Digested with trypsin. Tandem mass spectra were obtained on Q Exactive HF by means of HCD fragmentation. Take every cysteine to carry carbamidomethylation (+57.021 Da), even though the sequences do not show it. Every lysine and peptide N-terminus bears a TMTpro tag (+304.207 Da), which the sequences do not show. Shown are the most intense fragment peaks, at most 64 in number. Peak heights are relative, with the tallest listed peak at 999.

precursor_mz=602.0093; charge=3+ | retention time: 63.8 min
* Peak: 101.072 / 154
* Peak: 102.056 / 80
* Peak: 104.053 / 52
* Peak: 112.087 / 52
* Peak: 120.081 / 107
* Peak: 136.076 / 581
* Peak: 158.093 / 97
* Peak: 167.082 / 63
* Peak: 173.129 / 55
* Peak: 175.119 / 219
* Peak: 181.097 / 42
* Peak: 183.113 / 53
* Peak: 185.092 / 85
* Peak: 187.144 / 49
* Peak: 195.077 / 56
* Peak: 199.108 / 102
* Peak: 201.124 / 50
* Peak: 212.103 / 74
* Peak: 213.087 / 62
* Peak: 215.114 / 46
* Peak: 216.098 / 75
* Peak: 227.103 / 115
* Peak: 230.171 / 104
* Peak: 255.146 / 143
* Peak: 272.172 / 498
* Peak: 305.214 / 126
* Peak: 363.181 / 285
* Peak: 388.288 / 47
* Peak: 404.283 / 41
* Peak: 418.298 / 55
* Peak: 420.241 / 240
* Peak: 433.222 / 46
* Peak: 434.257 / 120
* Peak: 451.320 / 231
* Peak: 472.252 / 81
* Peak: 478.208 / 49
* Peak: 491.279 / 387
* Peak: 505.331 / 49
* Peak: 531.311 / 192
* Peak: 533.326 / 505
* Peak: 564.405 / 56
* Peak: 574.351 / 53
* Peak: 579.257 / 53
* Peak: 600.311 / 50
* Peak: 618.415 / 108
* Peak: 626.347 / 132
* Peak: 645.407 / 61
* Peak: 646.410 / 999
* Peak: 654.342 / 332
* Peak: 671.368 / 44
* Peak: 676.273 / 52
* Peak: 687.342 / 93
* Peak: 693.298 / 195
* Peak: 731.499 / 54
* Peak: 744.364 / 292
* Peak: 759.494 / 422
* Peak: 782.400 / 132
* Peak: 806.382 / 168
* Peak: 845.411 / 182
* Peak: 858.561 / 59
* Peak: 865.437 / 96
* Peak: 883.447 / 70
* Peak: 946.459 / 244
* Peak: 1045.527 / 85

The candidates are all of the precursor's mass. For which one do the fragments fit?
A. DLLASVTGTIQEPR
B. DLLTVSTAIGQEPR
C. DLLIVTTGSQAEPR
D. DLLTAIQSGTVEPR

Choose C, DLLIVTTGSQAEPR.

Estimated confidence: firm
Peak annotations: 101.072 (imm Q), 102.056 (imm E), 112.087 (imm R-NH3), 158.093 (y1-NH3), 173.129 (int VT-CO), 175.119 (y1), 183.113 (int VT-H2O), 199.108 (int EP-CO), 201.124 (int VT), 216.098 (int SQ), 227.103 (int EP), 255.146 (y2-NH3), 272.172 (y2), 305.214 (whole tag), 420.241 (b1), 472.252 (y4), 505.331 (a2), 533.326 (b2), 600.311 (y5), 618.415 (a3), 646.410 (b3), 687.342 (y6), 731.499 (a4), 744.364 (y7), 759.494 (b4), 845.411 (y8), 858.561 (b5), 946.459 (y9), 1045.527 (y10)